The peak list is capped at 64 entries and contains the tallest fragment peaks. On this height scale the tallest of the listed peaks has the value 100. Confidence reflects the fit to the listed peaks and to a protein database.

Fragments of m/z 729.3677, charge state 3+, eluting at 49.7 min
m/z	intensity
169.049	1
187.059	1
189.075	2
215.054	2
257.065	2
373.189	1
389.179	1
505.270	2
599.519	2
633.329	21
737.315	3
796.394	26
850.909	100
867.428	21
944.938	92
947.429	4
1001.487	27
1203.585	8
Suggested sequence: IAIGMPLQSDATVAYGASSVGR, carrying a sodium ion in place of a proton (+21.982 Da) at an undetermined site [tentative]
Fragment annotation: int. AIGM = 373.189; y5 = 505.270; y7 = 633.329; y8 = 796.394; y17++ = 850.909; y9 = 867.428; y19++ = 944.938; y20++ = 1001.487

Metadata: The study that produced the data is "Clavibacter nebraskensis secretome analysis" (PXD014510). Species sampled: Clavibacter nebraskensis NCPPB 2581. Recorded for this sample: material: bacterial secretome; strain: DOAB232 (weakly aggressive); medium: tomato xylem sap (non-host). Peptides were generated by digestion with trypsin. Instrument of acquisition: Q Exactive.